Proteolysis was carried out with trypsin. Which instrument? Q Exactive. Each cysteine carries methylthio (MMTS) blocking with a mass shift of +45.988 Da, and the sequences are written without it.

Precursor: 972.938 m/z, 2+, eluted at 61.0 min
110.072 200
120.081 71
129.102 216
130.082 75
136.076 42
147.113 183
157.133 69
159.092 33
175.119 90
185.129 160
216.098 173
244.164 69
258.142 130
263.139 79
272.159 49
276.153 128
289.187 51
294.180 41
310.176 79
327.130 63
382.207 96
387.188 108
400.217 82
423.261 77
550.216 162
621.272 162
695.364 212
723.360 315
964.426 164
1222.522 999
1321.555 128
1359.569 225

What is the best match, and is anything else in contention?
LASQWHPDNFQSEEEK, 99%

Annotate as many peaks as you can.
[(1222.522, "y(10)"), (723.360, "b(6)"), (1359.569, "y(11)"), (129.102, "y(1)-H2O"), (695.364, "a(6)"), (110.072, "imm H"), (147.113, "y(1)"), (216.098, "internal-SQ"), (964.426, "p-NH3²⁺"), (621.272, "y(5)"), (185.129, "b(2)"), (258.142, "y(2)-H2O"), (276.153, "y(2)"), (387.188, "y(3)-H2O"), (382.207, "b(4)-H2O"), (400.217, "b(4)"), (120.081, "imm F"), (157.133, "a(2)"), (244.164, "a(3)"), (327.130, "internal-PDN"), (272.159, "b(3)"), (159.092, "imm W")]

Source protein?
DnaJ homolog subfamily C member 3 (DNAJC3, Q5ZI13), residues 416 to 431.